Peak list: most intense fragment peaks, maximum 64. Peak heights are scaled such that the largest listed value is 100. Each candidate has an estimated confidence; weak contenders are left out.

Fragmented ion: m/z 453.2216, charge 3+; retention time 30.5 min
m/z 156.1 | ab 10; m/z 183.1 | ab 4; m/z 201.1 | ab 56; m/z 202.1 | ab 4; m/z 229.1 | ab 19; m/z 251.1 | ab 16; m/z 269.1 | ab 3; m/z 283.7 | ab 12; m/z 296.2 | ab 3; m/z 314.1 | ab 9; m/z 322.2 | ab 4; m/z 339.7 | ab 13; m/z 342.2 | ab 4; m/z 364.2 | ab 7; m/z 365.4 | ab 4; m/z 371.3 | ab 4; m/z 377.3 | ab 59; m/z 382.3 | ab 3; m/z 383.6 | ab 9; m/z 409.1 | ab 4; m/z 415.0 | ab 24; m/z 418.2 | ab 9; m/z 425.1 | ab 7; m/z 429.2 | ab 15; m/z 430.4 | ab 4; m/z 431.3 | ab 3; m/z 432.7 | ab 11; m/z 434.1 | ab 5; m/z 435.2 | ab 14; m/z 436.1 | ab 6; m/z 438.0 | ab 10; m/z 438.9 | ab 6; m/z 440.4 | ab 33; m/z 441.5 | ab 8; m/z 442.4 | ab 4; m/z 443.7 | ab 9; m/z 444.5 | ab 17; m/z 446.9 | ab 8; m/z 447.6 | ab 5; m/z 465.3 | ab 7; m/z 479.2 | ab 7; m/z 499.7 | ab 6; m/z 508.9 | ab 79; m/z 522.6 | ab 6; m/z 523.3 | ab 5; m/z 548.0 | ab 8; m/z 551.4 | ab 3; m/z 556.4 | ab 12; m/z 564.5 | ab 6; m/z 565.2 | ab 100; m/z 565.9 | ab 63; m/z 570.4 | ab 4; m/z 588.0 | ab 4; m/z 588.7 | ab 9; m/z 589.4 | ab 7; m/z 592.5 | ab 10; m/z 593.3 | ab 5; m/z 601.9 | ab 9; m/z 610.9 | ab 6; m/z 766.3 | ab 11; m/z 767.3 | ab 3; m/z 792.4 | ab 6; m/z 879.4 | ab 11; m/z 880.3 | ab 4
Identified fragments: 156.1 [y1 +H], 314.1 [y3 +GT], 429.2 [y4 +D], 283.7 [y5++ +H], 766.3 [y7 +AE], 383.6 [y7++], 879.4 [y8 +L], 440.4 [y8++], 508.9 [y9++ +H], 565.2 [y10++ +L], 377.3 [y10+++], 415.0 [y11+++ +I], 229.1 [b2 +DI], 342.2 [b3 +L], 479.2 [b4 +H], 792.4 [b7 +LAE], 465.3 [b8++ +H], 551.4 [b10++ +DG], 601.9 [b11++ +T], 556.4 [y10-H2O++], 201.1 [a2], 430.4 [y4 M+1], 767.3 [y7 M+1], 880.3 [y8 M+1]
Candidate peptides: {"DILHLAEHDGTH": "high"}
Modifications: none
Molecular formula: C58H88N18O20
Theoretical neutral mass: 1356.6422 Da
Explained intensity: 61%
Observed mass: 1356.643 Da
Peptide ends: one end was not made by the enzyme
Stretches of unproven order: A6-E7

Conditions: Recorded for this sample: run type: standard; material: synthetic tryptic peptide pool. Precursors were fragmented using CID; instrument: Orbitrap Fusion ETD. Fragments were measured at unit resolution, so match them within 0.5 m/z. No biological sample was used; the peptides were synthesised.